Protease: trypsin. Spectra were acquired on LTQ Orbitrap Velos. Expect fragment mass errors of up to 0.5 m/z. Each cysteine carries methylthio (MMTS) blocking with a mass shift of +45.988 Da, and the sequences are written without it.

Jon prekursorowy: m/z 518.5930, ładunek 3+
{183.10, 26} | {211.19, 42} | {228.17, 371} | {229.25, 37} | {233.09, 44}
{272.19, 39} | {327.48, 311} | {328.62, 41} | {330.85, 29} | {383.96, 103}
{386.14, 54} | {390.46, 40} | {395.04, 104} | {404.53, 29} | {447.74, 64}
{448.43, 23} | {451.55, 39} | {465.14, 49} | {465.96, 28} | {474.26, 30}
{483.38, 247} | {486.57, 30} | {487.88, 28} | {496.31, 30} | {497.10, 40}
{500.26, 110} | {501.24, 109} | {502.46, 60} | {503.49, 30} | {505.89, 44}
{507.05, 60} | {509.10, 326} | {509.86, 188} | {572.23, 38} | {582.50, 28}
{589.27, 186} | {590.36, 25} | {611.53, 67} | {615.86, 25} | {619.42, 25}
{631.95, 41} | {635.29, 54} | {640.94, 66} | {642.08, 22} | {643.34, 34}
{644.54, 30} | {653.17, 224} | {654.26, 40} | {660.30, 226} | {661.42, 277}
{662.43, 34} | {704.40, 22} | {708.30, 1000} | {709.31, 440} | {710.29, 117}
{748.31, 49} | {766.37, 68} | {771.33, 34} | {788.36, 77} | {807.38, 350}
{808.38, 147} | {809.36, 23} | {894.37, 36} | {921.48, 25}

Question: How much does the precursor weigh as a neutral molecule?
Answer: Multiplying (m/z − 1.00728) by 3 gives a neutral mass of 1552.757 Da.

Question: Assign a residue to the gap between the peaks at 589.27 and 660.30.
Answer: Spacing 71.03 -> alanine (A), residue mass 71.04.

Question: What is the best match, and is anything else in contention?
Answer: TMVSYALQAAQDQK
Probability: 99%

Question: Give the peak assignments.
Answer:
661.42	y12++
483.38	b9++
660.30	y6
653.17	b6
589.27	y5
500.26	y4-H2O
395.04	y7++
383.96	b7++
788.36	y7
766.37	b7
447.74	b8++
635.29	b6-H2O
748.31	b7-H2O
233.09	b2
654.26	b6 isotope
572.23	y5-NH3
894.37	b8
590.36	y5 isotope

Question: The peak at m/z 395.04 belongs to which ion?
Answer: m/z 395.04 is labelled y7++, which refers to the last 7 residues (QAAQDQK), charge 2+.

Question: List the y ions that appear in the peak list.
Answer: y5, y6, y7 and y12.

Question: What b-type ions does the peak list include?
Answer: b2, b6, b7, b8 and b9.

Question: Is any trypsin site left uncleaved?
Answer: None.